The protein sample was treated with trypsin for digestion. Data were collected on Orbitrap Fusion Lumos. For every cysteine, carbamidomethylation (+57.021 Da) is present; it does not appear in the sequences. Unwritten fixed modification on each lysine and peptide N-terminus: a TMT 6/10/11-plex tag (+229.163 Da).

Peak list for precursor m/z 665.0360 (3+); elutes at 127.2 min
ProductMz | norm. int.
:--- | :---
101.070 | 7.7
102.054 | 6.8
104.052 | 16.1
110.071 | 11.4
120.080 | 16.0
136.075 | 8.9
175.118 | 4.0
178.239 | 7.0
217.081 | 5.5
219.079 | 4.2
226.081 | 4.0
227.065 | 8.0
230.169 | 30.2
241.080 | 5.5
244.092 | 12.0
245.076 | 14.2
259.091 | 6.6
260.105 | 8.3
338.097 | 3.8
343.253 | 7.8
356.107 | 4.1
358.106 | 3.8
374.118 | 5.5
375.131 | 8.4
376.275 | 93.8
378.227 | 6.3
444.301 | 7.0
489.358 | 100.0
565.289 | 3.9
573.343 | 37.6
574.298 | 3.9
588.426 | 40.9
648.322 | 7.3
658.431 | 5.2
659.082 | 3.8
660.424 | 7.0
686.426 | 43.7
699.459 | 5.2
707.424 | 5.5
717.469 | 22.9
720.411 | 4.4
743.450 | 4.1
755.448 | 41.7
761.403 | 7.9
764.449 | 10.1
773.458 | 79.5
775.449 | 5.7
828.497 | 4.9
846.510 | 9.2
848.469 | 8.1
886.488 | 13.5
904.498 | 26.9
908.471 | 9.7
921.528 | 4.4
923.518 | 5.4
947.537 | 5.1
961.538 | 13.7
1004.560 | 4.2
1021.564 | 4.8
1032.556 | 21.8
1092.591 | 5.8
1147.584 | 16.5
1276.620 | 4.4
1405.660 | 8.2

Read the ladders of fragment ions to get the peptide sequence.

The precursor, m/z 665.0360 with charge state 3+, has neutral mass 1992.086 Da.

y ladder (C-terminus first), start = water + proton (19.018):
y1 376.275: +357.257 = K(+229.16)
y2 489.358: +113.083 = L/I
y3 588.426: +99.068 = V
y4 717.469: +129.043 = E
y5 846.510: +129.041 = E
y6 961.538: +115.028 = D
MH+ - last y ion: 1031.56 = a gap, left open

b series (read from the N-terminus; start 1.007, a proton):
b1 343.253: +342.246 = L/I with the terminal +229.16
b2 444.301: +101.048 = T
b3 573.343: +129.042 = E
b4 686.426: +113.083 = L/I
b5 773.458: +87.032 = S
b6 904.498: +131.040 = M
b7 1032.556: +128.058 = Q
b8 1147.584: +115.028 = D
b9 1276.620: +129.036 = E
b10 1405.660: +129.040 = E
From the last b ion up to MH+ less water: 569.42 = a gap, left open

Matched peptide: LTELSMQDEEVIK. Calculated mass: 1992.085 Da. Caveat: nothing in these steps tells L from I.

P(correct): 0.99
What each peak is: 489.358 -> y2 | 376.275 -> y1 | 773.458 -> b5 | 686.426 -> b4 | 755.448 -> b5-H2O | 588.426 -> y3 | 573.343 -> b3 | 230.169 -> whole tag | 904.498 -> b6 | 717.469 -> y4 | 1032.556 -> b7 | 1147.584 -> b8 | 104.052 -> imm(M) | 245.076 -> internal DE | 961.538 -> y6 | 886.488 -> b6-H2O | 244.092 -> internal QD | 846.510 -> y5 | 375.131 -> internal MQD | 260.105 -> internal MQ | 1405.660 -> b10 | 227.065 -> internal DE-H2O | 343.253 -> b1 | 101.070 -> imm(Q) | 444.301 -> b2 | 102.054 -> imm(E) | 259.091 -> internal EE | 374.118 -> internal DEE | 217.081 -> internal DE-CO | 241.080 -> internal EE-H2O | 699.459 -> y4-H2O | 658.431 -> a4 | 828.497 -> y5-H2O | 1276.620 -> b9 | 219.079 -> internal SM | 1004.560 -> a7 | 356.107 -> internal DEE-H2O